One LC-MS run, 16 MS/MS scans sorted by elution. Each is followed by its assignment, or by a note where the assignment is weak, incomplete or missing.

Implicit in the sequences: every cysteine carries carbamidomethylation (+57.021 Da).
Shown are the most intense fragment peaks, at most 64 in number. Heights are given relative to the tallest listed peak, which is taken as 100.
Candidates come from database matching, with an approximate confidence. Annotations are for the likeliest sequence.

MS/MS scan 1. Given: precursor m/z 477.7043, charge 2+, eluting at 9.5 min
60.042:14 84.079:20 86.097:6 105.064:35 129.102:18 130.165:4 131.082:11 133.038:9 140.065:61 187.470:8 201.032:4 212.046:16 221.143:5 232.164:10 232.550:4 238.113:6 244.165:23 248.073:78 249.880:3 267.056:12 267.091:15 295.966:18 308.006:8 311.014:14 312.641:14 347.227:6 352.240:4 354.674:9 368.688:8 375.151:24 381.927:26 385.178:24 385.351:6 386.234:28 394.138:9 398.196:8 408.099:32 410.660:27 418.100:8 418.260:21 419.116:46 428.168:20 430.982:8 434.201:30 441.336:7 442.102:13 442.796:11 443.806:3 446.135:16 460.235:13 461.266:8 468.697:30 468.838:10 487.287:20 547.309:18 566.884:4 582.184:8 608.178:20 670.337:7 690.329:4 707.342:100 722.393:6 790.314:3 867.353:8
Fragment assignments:
m/z 347.23: y3 +SLK
m/z 418.26: y4 +A
m/z 547.31: y5 +E
m/z 707.34: y6 +C
m/z 867.35: y7 +C
m/z 248.07: b2 +SC
m/z 408.10: b3 +C
m/z 608.18: b5 +EA
m/z 129.10: y1-H2O
m/z 468.70: prec-H2O²⁺
m/z 86.10: L/I immonium
Peptide call: SCCEASLK (99%)
Modified residues: only the fixed ones | Intensity explained: 31% | Bond coverage: 5 of 7 | Measured neutral mass: 953.394 Da

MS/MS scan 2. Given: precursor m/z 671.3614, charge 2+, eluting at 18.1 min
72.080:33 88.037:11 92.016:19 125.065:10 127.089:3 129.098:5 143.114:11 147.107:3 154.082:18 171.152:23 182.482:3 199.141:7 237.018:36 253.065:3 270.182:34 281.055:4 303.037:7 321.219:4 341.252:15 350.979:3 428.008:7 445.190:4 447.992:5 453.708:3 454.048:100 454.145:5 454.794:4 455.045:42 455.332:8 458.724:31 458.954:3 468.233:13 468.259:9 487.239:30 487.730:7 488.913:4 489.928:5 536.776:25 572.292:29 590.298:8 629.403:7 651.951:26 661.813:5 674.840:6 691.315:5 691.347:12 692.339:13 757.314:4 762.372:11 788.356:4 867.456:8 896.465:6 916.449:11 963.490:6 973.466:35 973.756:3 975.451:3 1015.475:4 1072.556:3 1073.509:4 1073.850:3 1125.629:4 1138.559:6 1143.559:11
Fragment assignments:
m/z 590.30: y5
m/z 691.35: y6 +T
m/z 762.37: y7 +A
m/z 916.45: y9 +PG
m/z 458.72: y9²⁺
m/z 973.47: y10 +G
m/z 487.24: y10²⁺
m/z 1072.56: y11 +V
m/z 536.78: y11²⁺
m/z 1143.56: y12 +A
m/z 572.29: y12²⁺
m/z 199.14: b2 +VV
m/z 270.18: b3 +A
m/z 867.46: b10
m/z 171.15: a2
m/z 72.08: V immonium
Peptide call: VVAVGPGATDRDGK (99%)
Modified residues: none | Intensity explained: 39% | Bond coverage: 8 of 13 | Measured neutral mass: 1340.708 Da

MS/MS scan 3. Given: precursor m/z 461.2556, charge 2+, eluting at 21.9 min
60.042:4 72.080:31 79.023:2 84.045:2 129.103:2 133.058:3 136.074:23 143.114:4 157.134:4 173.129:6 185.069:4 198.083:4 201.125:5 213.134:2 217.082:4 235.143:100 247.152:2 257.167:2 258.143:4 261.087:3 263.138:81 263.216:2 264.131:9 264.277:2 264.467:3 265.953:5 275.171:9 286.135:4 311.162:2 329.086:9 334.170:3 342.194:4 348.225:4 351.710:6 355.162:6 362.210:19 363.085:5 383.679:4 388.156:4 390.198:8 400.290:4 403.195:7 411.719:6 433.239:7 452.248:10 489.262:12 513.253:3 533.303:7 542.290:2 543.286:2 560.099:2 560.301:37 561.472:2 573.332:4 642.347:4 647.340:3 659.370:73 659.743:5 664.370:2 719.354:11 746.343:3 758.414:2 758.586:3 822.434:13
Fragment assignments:
m/z 275.17: y2 +QK
m/z 489.26: y4 +DV
m/z 659.37: y6 +GL
m/z 822.43: y7 +Y
m/z 411.72: y7²⁺
m/z 263.14: b2 +VY
m/z 433.24: b4 +GL
m/z 647.34: b6 +DV
m/z 129.10: y1-H2O
m/z 258.14: y2-NH3
m/z 642.35: y6-NH3
m/z 235.14: a2
m/z 452.25: prec-H2O²⁺
m/z 72.08: V immonium
m/z 84.05: Q-NH3 immonium
m/z 136.07: Y immonium
Peptide call: VYGLDVQK (85%)
Modified residues: none | Intensity explained: 61% | Bond coverage: 4 of 7 | Measured neutral mass: 920.497 Da

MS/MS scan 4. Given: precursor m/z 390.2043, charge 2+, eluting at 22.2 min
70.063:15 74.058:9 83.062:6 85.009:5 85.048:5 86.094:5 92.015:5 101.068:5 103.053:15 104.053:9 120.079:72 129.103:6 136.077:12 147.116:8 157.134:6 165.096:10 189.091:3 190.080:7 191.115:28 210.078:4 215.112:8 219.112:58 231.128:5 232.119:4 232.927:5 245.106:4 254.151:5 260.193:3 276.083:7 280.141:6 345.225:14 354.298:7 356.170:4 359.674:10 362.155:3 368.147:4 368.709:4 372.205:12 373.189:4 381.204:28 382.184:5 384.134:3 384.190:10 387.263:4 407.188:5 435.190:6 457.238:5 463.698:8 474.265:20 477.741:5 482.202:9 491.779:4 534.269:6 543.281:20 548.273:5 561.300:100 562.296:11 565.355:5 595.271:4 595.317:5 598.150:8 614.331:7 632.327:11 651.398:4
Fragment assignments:
m/z 345.23: y3 +LGR
m/z 474.27: y4 +E
m/z 561.30: y5 +S
m/z 632.33: y6 +A
m/z 219.11: b2 +FA
m/z 435.19: b4 +SE
m/z 548.27: b5 +L
m/z 215.11: y2-NH3
m/z 457.24: y4-NH3
m/z 543.28: y5-H2O
m/z 614.33: y6-H2O
m/z 191.12: a2
m/z 381.20: prec-H2O²⁺
m/z 86.09: L/I immonium
m/z 120.08: F immonium
Peptide call: FASELGR (95%)
Modified residues: none | Intensity explained: 55% | Bond coverage: 5 of 6 | Measured neutral mass: 778.394 Da

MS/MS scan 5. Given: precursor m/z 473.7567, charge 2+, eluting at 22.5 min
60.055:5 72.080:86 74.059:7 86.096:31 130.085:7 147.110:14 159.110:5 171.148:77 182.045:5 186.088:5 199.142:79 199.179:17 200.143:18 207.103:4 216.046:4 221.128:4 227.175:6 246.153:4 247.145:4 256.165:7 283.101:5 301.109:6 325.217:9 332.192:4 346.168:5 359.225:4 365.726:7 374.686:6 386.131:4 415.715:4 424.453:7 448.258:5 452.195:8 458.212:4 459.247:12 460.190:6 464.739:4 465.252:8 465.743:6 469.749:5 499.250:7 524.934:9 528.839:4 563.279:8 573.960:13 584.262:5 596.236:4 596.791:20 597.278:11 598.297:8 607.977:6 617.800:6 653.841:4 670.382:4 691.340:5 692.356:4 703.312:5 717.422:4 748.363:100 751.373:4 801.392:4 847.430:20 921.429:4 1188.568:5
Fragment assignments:
m/z 147.11: y1 +K
m/z 448.26: y4 +MAV
m/z 563.28: y5 +D
m/z 691.34: y6 +Q
m/z 748.36: y7 +G
m/z 374.69: y7²⁺
m/z 847.43: y8 +V
m/z 199.14: b2 +VV
m/z 256.17: b3 +G
m/z 499.25: b5 +QD
m/z 130.09: y1-NH3
m/z 171.15: a2
m/z 186.09: GQ internal
m/z 72.08: V immonium
Peptide call: VVGQDMAVK (99%)
Modified residues: none | Intensity explained: 55% | Bond coverage: 6 of 8 | Measured neutral mass: 945.499 Da

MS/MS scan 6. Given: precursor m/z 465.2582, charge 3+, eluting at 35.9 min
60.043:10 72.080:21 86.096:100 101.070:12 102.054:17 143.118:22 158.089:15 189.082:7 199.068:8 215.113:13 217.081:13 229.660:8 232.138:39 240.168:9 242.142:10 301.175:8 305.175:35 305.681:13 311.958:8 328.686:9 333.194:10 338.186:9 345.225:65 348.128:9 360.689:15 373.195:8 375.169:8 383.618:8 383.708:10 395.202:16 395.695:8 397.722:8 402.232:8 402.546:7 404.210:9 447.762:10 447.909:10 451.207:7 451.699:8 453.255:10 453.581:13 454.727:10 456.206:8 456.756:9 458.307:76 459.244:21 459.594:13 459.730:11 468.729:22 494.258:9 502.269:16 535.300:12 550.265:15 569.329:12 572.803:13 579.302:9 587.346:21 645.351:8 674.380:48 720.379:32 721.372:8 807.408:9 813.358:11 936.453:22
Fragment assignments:
m/z 232.14: y2 +GR
m/z 345.23: y3 +L
m/z 458.31: y4 +I
m/z 229.66: y4²⁺
m/z 587.35: y5 +E
m/z 674.38: y6 +S
m/z 535.30: b6
m/z 720.38: b8 +GQ
m/z 360.69: b8²⁺
m/z 807.41: b9 +S
m/z 404.21: b9²⁺
m/z 936.45: b10 +E
m/z 468.73: b10²⁺
m/z 215.11: y2-NH3
m/z 328.69: y6-H2O²⁺
m/z 395.20: b9-H2O²⁺
m/z 395.70: b9-NH3²⁺
m/z 459.73: b10-H2O²⁺
m/z 572.80: b12-H2O²⁺
m/z 143.12: a2
m/z 459.24: prec-H2O³⁺
m/z 217.08: SE internal
m/z 60.04: S immonium
m/z 72.08: V immonium
m/z 86.10: L/I immonium
m/z 101.07: Q immonium
m/z 102.05: E immonium
Peptide call: GIAHGVGQSEILGR (90%)
Modified residues: none | Intensity explained: 63% | Bond coverage: 6 of 13 | Measured neutral mass: 1392.753 Da

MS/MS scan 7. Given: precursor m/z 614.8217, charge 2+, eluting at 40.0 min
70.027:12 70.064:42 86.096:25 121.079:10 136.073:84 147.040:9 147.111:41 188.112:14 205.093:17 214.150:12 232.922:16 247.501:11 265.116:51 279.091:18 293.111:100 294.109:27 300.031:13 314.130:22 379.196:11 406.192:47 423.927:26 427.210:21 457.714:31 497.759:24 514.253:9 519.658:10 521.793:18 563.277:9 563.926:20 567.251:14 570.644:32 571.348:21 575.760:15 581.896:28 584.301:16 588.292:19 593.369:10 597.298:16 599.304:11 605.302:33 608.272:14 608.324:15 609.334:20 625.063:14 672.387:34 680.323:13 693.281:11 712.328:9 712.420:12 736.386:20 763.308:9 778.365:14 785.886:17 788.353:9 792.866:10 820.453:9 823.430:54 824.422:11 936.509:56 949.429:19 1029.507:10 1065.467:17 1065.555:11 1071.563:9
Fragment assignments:
m/z 147.11: y1 +K
m/z 608.32: y5
m/z 736.39: y6 +Q
m/z 823.43: y7 +S
m/z 936.51: y8 +I
m/z 1065.56: y9 +E
m/z 293.11: b2 +YE
m/z 406.19: b3 +I
m/z 788.35: b7-H2O
m/z 1065.47: b9-NH3
m/z 265.12: a2
m/z 86.10: L/I immonium
m/z 136.07: Y immonium
Peptide call: YEISQNAYIK (90%)
Modified residues: none | Intensity explained: 38% | Bond coverage: 6 of 9 | Measured neutral mass: 1227.629 Da

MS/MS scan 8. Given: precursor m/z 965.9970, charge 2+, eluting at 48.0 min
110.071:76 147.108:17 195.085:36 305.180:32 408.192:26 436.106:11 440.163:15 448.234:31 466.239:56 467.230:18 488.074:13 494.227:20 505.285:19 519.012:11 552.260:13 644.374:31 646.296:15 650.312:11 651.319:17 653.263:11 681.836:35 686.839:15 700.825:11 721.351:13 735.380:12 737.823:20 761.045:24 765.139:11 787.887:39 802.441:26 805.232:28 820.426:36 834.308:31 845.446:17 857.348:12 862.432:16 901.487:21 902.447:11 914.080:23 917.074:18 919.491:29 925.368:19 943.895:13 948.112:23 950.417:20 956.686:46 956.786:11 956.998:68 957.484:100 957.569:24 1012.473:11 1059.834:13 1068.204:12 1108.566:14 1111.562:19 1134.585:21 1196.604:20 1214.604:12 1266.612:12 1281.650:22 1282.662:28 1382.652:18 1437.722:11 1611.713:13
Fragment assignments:
m/z 305.18: y3 +GTK
m/z 735.38: y7
m/z 1012.47: y10 +GYG
m/z 1111.56: y11 +V
m/z 1281.65: y13 +AV
m/z 1437.72: y15 +GV
m/z 901.49: y18²⁺ +LNH
m/z 494.23: b4
m/z 650.31: b6 +GV
m/z 721.35: b7 +A
m/z 820.43: b8 +V
m/z 919.49: b9 +V
m/z 1196.60: b12 +GYG
m/z 466.24: a4
m/z 957.00: prec-H2O²⁺
m/z 957.48: prec-NH3²⁺
m/z 110.07: H immonium
m/z 1282.66: y13+i
Peptide call: ELNHGVAVVGYGTTLDGTK (90%)
Modified residues: none | Intensity explained: 40% | Bond coverage: 8 of 18 | Measured neutral mass: 1929.979 Da

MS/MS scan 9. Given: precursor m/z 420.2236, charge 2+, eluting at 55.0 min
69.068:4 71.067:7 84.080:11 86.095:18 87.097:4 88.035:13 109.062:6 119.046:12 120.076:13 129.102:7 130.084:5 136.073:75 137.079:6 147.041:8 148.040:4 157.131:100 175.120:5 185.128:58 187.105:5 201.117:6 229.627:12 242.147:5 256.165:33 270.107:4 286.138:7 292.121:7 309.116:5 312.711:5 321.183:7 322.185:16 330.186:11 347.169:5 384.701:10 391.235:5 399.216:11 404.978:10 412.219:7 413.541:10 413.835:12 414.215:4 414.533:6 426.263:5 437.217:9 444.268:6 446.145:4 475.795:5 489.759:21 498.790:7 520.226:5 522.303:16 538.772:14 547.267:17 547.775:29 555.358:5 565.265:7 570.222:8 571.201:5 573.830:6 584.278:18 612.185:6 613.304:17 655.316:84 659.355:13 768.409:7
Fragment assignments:
m/z 175.12: y1 +R
m/z 322.19: y2 +F
m/z 437.22: y3 +D
m/z 584.28: y4 +F
m/z 655.32: y5 +A
m/z 768.41: y6 +I
m/z 384.70: y6²⁺
m/z 185.13: b2 +AI
m/z 256.17: b3 +A
m/z 157.13: a2
m/z 86.10: L/I immonium
m/z 87.10: L/I immonium+i
Peptide call: AIAFDFR (99%)
Modified residues: none | Intensity explained: 41% | Bond coverage: 6 of 6 | Measured neutral mass: 838.433 Da

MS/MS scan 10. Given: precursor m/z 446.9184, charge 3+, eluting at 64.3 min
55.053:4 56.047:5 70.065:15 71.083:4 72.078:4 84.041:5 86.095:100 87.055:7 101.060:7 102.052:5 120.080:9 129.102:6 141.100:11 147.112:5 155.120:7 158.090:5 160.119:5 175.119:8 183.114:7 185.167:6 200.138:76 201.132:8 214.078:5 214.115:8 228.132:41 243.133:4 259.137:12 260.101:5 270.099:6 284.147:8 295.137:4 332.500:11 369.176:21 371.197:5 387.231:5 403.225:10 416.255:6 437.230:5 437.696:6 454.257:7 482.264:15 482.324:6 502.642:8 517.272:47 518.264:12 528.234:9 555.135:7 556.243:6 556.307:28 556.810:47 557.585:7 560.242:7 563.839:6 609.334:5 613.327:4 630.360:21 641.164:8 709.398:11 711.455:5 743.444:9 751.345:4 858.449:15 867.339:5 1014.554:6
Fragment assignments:
m/z 175.12: y1 +R
m/z 403.23: y3 +VE
m/z 517.27: y4 +N
m/z 259.14: y4²⁺
m/z 630.36: y5 +I
m/z 743.44: y6 +I
m/z 1014.55: y9 +GVD
m/z 556.31: y10²⁺ +P
m/z 228.13: b2 +NI
m/z 709.40: b7
m/z 158.09: y1-NH3
m/z 613.33: y5-NH3
m/z 87.06: a1
m/z 200.14: a2
m/z 369.18: PGVD internal
m/z 70.07: P immonium
m/z 72.08: V immonium
m/z 86.10: L/I immonium
Peptide call: NIPGVDIINVER (99%)
Modified residues: none | Intensity explained: 55% | Bond coverage: 7 of 11 | Measured neutral mass: 1337.733 Da

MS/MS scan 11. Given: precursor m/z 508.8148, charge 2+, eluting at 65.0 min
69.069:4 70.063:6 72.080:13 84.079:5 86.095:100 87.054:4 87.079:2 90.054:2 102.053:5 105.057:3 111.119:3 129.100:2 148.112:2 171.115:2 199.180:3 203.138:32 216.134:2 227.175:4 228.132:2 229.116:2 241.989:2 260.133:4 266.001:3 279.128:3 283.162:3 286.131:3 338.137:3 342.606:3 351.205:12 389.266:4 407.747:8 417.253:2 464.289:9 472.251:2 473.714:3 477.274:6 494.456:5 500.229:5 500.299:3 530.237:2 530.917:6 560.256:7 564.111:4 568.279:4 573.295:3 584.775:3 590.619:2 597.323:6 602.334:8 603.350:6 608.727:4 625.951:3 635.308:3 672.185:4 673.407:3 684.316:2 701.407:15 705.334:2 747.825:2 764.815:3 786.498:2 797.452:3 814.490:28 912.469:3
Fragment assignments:
m/z 90.05: y1 +A
m/z 203.14: y2 +I
m/z 417.25: b3 +RLF
m/z 602.33: b5 +GQ
m/z 701.41: b6 +V
m/z 351.21: b6²⁺
m/z 814.49: b7 +L
m/z 407.75: b7²⁺
m/z 464.29: b8²⁺ +I
m/z 797.45: b7-NH3
m/z 389.27: a3
m/z 673.41: a6
m/z 500.30: prec-NH3²⁺
m/z 199.18: LI-CO internal
m/z 227.18: LI internal
m/z 228.13: QV internal
m/z 72.08: V immonium
m/z 86.10: L/I immonium
Peptide call: RLFGQVLIA (95%)
Modified residues: none | Intensity explained: 62% | Bond coverage: 5 of 8 | Measured neutral mass: 1015.615 Da

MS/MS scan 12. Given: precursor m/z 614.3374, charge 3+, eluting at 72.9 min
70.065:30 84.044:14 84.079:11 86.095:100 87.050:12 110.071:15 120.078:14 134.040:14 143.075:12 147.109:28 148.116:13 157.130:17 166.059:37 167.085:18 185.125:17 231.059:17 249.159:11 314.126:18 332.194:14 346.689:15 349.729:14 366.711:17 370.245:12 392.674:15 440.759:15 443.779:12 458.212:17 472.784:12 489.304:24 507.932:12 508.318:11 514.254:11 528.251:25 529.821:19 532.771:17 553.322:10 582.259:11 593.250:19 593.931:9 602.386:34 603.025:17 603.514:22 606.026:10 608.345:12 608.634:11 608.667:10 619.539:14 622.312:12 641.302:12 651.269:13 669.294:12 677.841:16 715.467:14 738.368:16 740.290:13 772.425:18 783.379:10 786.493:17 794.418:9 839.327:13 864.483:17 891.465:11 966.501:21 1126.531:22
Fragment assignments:
m/z 489.30: y4
m/z 602.39: y5 +L
m/z 715.47: y6 +L
m/z 786.49: y7 +A
m/z 231.06: b2 +DD
m/z 528.25: b9²⁺
m/z 1126.53: b10 +A
m/z 370.25: y3-H2O
m/z 349.73: y6-NH3²⁺
m/z 346.69: b6-H2O²⁺
m/z 608.67: prec-NH3³⁺
m/z 70.07: P immonium
m/z 84.04: E-H2O immonium
m/z 84.08: K-NH3 immonium
m/z 86.10: L/I immonium
Peptide call: DDLRLPTDEALLTQIK (90%)
Modified residues: none | Intensity explained: 33% | Bond coverage: 5 of 15 | Measured neutral mass: 1839.990 Da

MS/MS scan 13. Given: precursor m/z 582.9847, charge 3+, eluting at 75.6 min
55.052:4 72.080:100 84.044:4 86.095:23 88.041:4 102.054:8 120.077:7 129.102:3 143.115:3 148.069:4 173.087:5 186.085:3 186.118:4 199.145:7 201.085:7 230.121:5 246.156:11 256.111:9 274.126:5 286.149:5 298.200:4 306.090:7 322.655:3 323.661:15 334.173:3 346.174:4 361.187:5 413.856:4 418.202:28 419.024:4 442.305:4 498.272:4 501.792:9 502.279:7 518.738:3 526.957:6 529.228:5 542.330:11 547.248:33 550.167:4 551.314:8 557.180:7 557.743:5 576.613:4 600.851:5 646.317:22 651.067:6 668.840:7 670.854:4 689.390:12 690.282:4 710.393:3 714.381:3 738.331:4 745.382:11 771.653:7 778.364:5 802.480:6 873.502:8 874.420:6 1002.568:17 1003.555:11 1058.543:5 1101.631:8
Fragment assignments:
m/z 873.50: y8
m/z 1002.57: y9 +E
m/z 501.79: y9²⁺
m/z 1101.63: y10 +V
m/z 551.31: y10²⁺
m/z 646.32: b6
m/z 745.38: b7 +V
m/z 874.42: b8 +E
m/z 129.10: y1-H2O
m/z 186.12: y3-H2O²⁺
m/z 670.85: b13-H2O²⁺
m/z 72.08: V immonium
m/z 84.04: E-H2O immonium
m/z 86.10: L/I immonium
m/z 102.05: E immonium
Peptide call: ADFIQAVERSIAGIEK (60%)
Measured neutral mass: 1745.932 Da

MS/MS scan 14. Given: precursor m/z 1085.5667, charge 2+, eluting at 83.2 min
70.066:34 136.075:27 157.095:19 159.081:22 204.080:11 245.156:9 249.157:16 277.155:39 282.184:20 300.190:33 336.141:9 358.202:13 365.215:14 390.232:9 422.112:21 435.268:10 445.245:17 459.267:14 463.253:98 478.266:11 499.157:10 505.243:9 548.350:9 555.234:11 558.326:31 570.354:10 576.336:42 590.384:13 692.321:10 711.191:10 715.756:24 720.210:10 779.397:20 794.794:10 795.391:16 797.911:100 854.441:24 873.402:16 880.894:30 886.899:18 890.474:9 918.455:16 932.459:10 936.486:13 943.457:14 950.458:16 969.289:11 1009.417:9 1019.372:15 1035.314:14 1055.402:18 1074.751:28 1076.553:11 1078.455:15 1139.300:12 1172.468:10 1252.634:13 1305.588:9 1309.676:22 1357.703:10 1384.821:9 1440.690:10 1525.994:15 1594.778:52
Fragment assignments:
m/z 358.20: y3 +NPK
m/z 570.35: y5 +VI
m/z 1252.63: y11
m/z 1309.68: y12 +G
m/z 1440.69: y13 +M
m/z 1594.78: y15 +PG
m/z 797.91: y15²⁺
m/z 854.44: y16²⁺ +I
m/z 300.19: b3 +SVL
m/z 463.25: b4 +Y
m/z 576.34: b5 +I
m/z 918.46: b9
m/z 282.18: b3-H2O
m/z 445.25: b4-H2O
m/z 558.33: b5-H2O
m/z 890.47: a9
m/z 1076.55: prec-H2O²⁺
m/z 249.16: LY-CO internal
m/z 277.16: LY internal
m/z 70.07: P immonium
m/z 136.08: Y immonium
Peptide call: SVLYIPGMGPLNNEDVINPK (90%)
Modified residues: none | Intensity explained: 52% | Bond coverage: 8 of 19 | Measured neutral mass: 2169.119 Da

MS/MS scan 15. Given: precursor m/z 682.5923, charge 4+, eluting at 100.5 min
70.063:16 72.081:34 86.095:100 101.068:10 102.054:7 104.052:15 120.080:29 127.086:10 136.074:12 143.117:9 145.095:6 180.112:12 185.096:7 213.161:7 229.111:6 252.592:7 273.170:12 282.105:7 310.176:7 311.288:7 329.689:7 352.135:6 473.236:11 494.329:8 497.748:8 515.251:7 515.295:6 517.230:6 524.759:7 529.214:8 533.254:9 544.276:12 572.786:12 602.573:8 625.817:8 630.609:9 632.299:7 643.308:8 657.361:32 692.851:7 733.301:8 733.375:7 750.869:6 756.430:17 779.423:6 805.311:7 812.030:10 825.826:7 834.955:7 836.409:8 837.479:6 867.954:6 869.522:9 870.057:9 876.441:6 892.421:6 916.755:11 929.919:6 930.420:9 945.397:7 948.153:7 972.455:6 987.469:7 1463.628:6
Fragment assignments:
m/z 310.18: y2 +YK
m/z 473.24: y3 +Y
m/z 544.28: y4 +A
m/z 657.36: y5 +L
m/z 756.43: y6 +V
m/z 869.52: y7 +L
m/z 750.87: b13²⁺
m/z 929.92: b17²⁺
m/z 213.16: LV internal
m/z 72.08: V immonium
m/z 86.10: L/I immonium
m/z 102.05: E immonium
m/z 104.05: M immonium
m/z 120.08: F immonium
m/z 136.07: Y immonium
m/z 930.42: b17²⁺+i
Peptide call: LKDFQFFVGESMADDAGLVLAYYK (90%)
Modified residues: none | Intensity explained: 45% | Bond coverage: 7 of 23 | Measured neutral mass: 2726.340 Da

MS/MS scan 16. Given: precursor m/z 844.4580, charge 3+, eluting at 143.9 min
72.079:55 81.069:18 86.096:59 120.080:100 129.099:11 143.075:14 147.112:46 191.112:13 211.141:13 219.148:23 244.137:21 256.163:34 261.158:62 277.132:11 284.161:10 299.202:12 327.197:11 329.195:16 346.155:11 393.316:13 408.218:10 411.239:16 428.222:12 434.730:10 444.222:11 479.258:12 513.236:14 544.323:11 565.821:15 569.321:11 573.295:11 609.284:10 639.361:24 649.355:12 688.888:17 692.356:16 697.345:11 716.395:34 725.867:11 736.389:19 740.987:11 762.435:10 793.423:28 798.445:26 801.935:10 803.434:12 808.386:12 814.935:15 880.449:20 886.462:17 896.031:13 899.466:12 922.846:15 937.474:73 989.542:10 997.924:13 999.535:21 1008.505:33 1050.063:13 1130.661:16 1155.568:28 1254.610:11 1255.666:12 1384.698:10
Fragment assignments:
m/z 147.11: y1 +K
m/z 261.16: y2 +N
m/z 408.22: y3 +F
m/z 479.26: y4 +A
m/z 649.36: y6 +GI
m/z 736.39: y7 +S
m/z 793.42: y8 +G
m/z 880.45: y9 +S
m/z 937.47: y10 +G
m/z 1008.51: y11 +A
m/z 1155.57: y12 +F
m/z 256.16: b3 +AAL
m/z 327.20: b4 +A
m/z 716.40: b7 +EFI
m/z 803.43: b8 +S
m/z 1130.66: b11 +TLI
m/z 1384.70: y14-NH3
m/z 692.36: y14-H2O²⁺
m/z 899.47: y18-H2O²⁺
m/z 886.46: b9-H2O
m/z 999.54: b10-H2O
m/z 72.08: V immonium
m/z 86.10: L/I immonium
m/z 120.08: F immonium
Peptide call: AALAEFISTLIFVFAGSGSGIAFNK (99%)
Modified residues: none | Intensity explained: 58% | Bond coverage: 16 of 24 | Measured neutral mass: 2530.352 Da

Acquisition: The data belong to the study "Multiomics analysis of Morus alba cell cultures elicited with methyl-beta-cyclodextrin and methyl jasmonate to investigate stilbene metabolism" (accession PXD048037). The biological source of the sample is Morus alba. The sample: material: suspension culture cells; extract: total protein, phenol extraction, tryptic digest. The digestion used trypsin. Note that the data were acquired on 6550 iFunnel Q-TOF LC/MS with CID fragmentation.